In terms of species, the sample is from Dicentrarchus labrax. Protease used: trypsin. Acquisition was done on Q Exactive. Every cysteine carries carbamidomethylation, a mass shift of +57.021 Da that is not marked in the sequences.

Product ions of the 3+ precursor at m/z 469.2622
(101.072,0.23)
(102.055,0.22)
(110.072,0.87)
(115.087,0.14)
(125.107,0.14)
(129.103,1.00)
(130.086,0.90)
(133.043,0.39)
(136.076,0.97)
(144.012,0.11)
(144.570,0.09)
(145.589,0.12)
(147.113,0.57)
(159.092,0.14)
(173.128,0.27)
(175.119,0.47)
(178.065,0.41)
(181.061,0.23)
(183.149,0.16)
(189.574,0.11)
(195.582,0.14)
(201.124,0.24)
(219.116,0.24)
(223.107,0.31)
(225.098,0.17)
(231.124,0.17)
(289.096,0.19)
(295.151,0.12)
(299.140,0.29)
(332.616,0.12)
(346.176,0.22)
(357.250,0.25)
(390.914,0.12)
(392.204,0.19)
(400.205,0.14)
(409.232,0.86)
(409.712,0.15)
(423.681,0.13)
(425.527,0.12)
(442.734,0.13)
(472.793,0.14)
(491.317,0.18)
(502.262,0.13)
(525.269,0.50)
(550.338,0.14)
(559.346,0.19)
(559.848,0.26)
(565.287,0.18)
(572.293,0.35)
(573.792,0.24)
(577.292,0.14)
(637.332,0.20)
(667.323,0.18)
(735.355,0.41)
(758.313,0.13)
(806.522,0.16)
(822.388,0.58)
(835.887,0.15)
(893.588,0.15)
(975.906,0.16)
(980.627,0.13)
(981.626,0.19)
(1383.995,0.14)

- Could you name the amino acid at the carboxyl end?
  Lysine (K).

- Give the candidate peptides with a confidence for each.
  CQHSLGRPLPLK
Est. probability: 99%

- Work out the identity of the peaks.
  {"129.103": "y1-H2O", "130.086": "y1-NH3", "110.072": "imm H", "147.113": "y1", "525.269": "b9^2", "133.043": "a1", "559.848": "y10^2 iso1", "357.250": "y3", "573.792": "b10^2", "101.072": "imm Q", "559.346": "y10^2", "289.096": "b2", "565.287": "b10-NH3^2", "893.588": "y8", "550.338": "y10-H2O^2", "980.627": "y9"}

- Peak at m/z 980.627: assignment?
  m/z: 980.627 | Ion: y9 | Description: the last 9 residues (SLGRPLPLK), charge 1+

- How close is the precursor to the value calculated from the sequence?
  With a calculated m/z of 469.2626, the error comes to -0.9 ppm.

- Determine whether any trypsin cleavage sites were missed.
  None were missed.